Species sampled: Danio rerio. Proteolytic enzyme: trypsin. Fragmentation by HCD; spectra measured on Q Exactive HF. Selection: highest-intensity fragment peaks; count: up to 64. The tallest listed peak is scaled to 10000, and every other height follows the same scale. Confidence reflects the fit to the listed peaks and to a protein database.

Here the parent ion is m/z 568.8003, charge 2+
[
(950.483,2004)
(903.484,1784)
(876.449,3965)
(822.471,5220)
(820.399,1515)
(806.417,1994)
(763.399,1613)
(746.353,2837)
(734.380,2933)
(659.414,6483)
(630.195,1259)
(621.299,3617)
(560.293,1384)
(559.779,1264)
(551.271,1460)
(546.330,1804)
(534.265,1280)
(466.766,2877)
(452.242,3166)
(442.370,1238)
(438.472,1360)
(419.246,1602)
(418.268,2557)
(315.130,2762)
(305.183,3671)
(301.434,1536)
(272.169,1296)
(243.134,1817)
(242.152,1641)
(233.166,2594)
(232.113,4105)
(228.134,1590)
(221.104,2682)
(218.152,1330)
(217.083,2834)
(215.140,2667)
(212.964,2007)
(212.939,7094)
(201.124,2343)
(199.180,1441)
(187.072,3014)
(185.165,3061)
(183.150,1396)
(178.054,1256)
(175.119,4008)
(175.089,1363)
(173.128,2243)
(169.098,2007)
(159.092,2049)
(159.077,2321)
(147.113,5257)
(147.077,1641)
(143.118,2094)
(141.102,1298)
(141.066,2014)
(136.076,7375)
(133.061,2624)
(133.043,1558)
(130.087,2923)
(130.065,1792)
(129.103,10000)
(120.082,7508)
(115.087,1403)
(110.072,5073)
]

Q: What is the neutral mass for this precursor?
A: 1135.586 Da, calculated as (m/z − 1.00728) × 2.

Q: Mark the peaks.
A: y1-H2O at 129.103 | y1-NH3 at 130.087 | Imm-Y at 136.076 | y1 at 147.113 | a2 at 159.077 | b2 at 187.072 | y2-NH3 at 201.124 | y2 at 218.152 | y3 at 305.183 | b3 at 315.130 | y4 at 418.268 | y8-H2O++ at 466.766 | y5 at 546.330 | precursor-NH3++ at 560.293 | y6 at 659.414 | y7 at 822.471

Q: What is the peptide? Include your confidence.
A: ADQYLQLSAK
Est. probability: 99%
Could also be: none in contention

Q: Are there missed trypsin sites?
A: Missed sites: 0.

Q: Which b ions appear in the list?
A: b2 and b3.